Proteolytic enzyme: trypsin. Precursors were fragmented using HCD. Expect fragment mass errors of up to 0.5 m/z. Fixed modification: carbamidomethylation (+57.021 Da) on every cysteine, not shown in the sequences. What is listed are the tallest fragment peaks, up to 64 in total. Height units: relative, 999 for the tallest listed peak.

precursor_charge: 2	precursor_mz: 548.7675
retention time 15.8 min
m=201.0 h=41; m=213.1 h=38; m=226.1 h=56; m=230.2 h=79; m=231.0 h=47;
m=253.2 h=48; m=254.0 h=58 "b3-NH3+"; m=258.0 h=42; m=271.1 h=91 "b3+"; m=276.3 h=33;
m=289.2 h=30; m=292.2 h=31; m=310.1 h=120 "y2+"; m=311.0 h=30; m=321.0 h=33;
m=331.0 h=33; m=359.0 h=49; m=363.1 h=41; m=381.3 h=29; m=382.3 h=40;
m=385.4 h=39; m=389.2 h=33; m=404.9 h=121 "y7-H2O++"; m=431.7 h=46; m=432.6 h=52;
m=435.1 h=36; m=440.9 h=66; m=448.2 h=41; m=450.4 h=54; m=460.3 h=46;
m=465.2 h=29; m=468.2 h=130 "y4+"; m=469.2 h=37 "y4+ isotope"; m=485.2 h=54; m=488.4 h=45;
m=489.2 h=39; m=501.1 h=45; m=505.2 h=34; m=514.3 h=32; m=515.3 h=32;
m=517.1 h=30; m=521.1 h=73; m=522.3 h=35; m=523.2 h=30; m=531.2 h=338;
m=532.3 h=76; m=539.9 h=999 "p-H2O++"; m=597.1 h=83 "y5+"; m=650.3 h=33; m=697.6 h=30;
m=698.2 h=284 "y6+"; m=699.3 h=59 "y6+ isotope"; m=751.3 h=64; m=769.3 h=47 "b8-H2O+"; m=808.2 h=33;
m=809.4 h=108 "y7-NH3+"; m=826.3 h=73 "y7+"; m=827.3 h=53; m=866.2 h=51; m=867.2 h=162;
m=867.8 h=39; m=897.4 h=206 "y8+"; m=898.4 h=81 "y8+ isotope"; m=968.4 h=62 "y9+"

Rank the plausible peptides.
QAAQTEGTYK (prob. 0.99)

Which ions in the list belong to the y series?
y2, y4, y5, y6, y7, y8 and y9.

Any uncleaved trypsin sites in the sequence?
It has none.

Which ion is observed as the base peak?
For m/z 539.9, the assignment is p-H2O++: the whole peptide after loss of water.